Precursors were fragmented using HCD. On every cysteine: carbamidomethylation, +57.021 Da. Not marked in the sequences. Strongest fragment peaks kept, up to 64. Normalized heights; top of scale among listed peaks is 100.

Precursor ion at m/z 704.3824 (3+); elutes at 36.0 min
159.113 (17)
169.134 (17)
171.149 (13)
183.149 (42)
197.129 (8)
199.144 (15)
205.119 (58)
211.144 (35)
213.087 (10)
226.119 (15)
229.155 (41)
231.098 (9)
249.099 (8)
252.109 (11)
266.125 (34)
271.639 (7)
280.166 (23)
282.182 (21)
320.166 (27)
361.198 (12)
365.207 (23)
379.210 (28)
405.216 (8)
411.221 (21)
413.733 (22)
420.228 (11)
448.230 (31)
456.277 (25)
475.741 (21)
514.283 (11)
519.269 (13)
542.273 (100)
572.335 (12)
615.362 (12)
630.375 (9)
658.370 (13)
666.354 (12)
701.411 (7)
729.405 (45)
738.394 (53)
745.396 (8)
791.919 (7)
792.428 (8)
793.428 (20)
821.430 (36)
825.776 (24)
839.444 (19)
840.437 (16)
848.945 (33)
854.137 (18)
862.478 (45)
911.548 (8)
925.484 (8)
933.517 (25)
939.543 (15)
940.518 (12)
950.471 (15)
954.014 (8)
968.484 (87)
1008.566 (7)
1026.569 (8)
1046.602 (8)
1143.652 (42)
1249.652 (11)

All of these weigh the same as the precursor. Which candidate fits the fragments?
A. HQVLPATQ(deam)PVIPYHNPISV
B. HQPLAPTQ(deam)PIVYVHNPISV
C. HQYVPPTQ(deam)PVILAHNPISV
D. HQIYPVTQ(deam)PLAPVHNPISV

D, HQIYPVTQ(deam)PLAPVHNPISV. Matched ions (b and y): 6 for A, 8 for B, 7 for C and 20 for D.

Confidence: very strong
Assignments: 169.13 (int. PV-28) | 183.15 (int. PL-28) | 197.13 (int. PV) | 205.12 (y2) | 211.14 (int. PL) | 213.09 (int. TQ(deam)-18) | 231.10 (int. TQ(deam)) | 249.10 (b2-17) | 252.11 (int. HN) | 266.13 (b2) | 271.64 (b4^2+) | 282.18 (int. PLA) | 320.17 (b5^2+) | 361.20 (b3-18) | 379.21 (b3) | 405.22 (int. QIY) | 411.22 (b7-18^2+) | 420.23 (b7^2+) | 448.23 (int. PVHN) | 475.74 (b8-18^2+) | 542.27 (b4) | 572.34 (y11^2+) | 615.36 (int. PLAPVH) | 658.37 (int. PVHNPI) | 666.35 (y6) | 738.39 (b6) | 791.92 (b14^2+) | 792.43 (b14^2+ iso1) | 821.43 (b7-18) | 839.44 (b7) | 840.44 (b15-17^2+) | 848.95 (b15^2+) | 862.48 (y8) | 933.52 (y9) | 950.47 (b8-18) | 954.01 (b17^2+) | 968.48 (b8) | 1046.60 (y10) | 1143.65 (y11) | 1249.65 (b11)